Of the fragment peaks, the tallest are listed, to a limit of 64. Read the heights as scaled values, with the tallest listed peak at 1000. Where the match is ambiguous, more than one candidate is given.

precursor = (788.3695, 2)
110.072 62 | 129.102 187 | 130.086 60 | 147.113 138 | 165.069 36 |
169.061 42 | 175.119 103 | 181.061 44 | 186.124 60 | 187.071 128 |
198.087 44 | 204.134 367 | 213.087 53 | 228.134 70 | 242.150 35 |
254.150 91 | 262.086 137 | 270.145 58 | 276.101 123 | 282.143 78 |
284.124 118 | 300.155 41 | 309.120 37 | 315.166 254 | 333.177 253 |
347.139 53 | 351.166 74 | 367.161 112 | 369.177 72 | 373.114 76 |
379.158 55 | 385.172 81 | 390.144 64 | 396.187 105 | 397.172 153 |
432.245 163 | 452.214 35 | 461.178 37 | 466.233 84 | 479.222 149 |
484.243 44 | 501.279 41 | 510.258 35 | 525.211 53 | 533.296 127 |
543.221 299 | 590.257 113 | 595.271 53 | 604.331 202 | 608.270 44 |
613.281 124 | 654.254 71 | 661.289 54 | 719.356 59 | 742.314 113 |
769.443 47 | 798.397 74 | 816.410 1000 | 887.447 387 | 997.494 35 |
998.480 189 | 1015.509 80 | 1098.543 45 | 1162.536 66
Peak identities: [(129.102, "y1-H2O"), (130.086, "y1-NH3"), (147.113, "y1"), (169.061, "b2-H2O"), (186.124, "y2-H2O"), (187.071, "b2"), (204.134, "y2"), (213.087, "PD internal"), (228.134, "LN internal"), (262.086, "NM(ox) internal"), (276.101, "M(ox)Q internal"), (282.143, "b3-H2O"), (284.124, "APD internal"), (300.155, "b3"), (315.166, "y3-H2O"), (333.177, "y3"), (347.139, "M(ox)QA internal"), (385.172, "PDAT internal"), (390.144, "NM(ox)Q internal"), (396.187, "b4-H2O"), (397.172, "b4-NH3"), (432.245, "y4"), (461.178, "NM(ox)QA internal"), (484.243, "PDATV internal"), (533.296, "y5"), (543.221, "b5-H2O"), (604.331, "y6"), (613.281, "PDATVE internal"), (719.356, "y7"), (742.314, "b7-H2O"), (798.397, "y8-H2O"), (816.410, "y8"), (887.447, "y9"), (997.494, "y10-H2O"), (998.480, "y10-NH3"), (1015.509, "y10"), (1098.543, "y11-CH4SO"), (1162.536, "y11")]
Likeliest peptide: EGLNM(ox)QAPDATVEGK
Probability: 0.99
Competing matches: n/a
Molecular formula: C64H106N18O26S | Mass error: -0.1 ppm | Bonds covered: 13 of 14 | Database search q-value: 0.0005 | Measured neutral mass: 1574.724 Da

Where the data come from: Species in the dataset: Spodoptera frugiperda and Trichoplusia ni. Recorded for this sample: strain: Sf21; material: cells; extract: tryptic peptides, high pH reversed-phase prefractionated; method: MaxQuant Andromeda peak list, HCD FTMS. Protein digestion was performed with trypsin. Note that fragments of known charge are reported as if singly charged.